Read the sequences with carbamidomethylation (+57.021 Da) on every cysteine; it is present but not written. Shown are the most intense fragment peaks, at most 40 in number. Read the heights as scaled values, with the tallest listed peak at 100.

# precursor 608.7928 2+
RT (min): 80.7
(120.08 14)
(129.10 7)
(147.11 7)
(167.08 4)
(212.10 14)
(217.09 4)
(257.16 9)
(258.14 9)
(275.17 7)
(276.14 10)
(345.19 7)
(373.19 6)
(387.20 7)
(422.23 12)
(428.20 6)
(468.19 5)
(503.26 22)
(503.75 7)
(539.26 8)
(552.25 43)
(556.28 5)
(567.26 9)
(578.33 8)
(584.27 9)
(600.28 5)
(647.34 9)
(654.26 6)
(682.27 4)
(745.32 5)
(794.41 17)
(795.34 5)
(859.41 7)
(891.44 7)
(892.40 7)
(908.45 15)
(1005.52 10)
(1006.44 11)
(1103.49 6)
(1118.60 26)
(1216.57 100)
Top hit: IPNFS[Phospho]GVFQK
Est. probability: 0.99
Mass error: +1.7 ppm
Explained intensity: 73%
Precursor neutral mass: 1215.571 Da
Stretches of unproven order: G6-V7
What each peak is:
1216.57  parent
552.25  y9++
503.26  y9-H3PO4++
794.41  y7-H3PO4
908.45  y8-H3PO4
212.10  int. PN
120.08  imm. F
422.23  y3
1006.44  y8
1005.52  y9-H3PO4
276.14  int. FQ
647.34  y6-H3PO4
257.16  y2-H2O
258.14  y2-NH3
578.33  y5
129.10  y1-H2O
147.11  y1
892.40  y7
275.17  y2
1103.49  y9
795.34  b7
745.32  y6
600.28  parent-NH3++

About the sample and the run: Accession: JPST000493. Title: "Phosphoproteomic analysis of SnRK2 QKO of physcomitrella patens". Sample conditions: organism: Physcomitrella patens. The protease used was trypsin. The mass spectrometer was TripleTOF 5600.